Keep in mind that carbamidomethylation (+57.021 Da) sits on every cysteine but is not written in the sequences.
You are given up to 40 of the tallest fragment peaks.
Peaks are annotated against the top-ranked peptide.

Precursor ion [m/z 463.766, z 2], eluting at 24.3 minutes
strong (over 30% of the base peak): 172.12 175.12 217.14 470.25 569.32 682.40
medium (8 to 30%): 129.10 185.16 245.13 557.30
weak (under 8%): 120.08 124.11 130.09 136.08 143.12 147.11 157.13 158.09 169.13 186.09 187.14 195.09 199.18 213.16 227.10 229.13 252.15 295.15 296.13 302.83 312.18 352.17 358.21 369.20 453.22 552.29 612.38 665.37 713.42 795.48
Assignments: 175.12: y1 +R, 312.18: y2 +H, 369.20: y3 +G, 470.25: y4 +T, 569.32: y5 +V, 682.40: y6 +L, 795.48: y7 +I, 245.13: b2 +MI, 358.21: b3 +L, 158.09: y1-NH3, 295.15: y2-NH3, 352.17: y3-NH3, 453.22: y4-NH3, 552.29: y5-NH3, 665.37: y6-NH3, 217.14: a2, 185.16: int LV-CO, 195.09: int GH, 213.16: int LV, 296.13: int TGH
Top candidate: MILVTGHR
Estimated probability: 99%
Also possible: none
Elemental formula: C40H71N13O10S
Share of listed intensity explained: 71%
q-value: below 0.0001
Source protein: UDP-N-acetylglucosamine 2-epimerase (rffE, B4F1V9)
Location: 207-214
Protein's organism: Proteus mirabilis

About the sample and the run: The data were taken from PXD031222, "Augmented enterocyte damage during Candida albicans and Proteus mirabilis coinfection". Organisms in this study: Candida albicans and Proteus mirabilis HI4320. The sample: strain: HI4320; medium: KBM cell culture medium; treatment: none (unconditioned medium); time: 5 h. Protease: trypsin. The instrument used was Q Exactive HF.